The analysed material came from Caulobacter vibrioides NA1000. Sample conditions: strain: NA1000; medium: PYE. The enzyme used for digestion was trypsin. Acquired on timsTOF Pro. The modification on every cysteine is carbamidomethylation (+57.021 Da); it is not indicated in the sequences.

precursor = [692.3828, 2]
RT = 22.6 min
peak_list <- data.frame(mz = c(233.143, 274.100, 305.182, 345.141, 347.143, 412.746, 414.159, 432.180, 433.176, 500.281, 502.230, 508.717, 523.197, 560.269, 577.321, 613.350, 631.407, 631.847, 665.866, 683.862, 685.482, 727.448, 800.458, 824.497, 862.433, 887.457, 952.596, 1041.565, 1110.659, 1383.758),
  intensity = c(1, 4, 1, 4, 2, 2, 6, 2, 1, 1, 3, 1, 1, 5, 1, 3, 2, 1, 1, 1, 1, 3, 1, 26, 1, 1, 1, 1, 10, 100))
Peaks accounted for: 274.10 b3; 345.14 b4; 412.75 y8++; 414.16 b5-H2O; 432.18 b5; 500.28 y5-NH3; 560.27 b6; 613.35 y12++; 683.86 p-NH3++; 727.45 y7; 824.50 y8; 952.60 y9; 1110.66 y11; 1383.76 p
Leading candidate: SADASKPPLLGTAR, high, 90%
Formula: C59H102N18O20 | Mass error: -0.5 ppm | Matched intensity: 89% | Protein: LytR/AlgR-family transcriptional regulator (CCNA_03131, A0A0H3CCC8) | Measured neutral mass: 1382.751 Da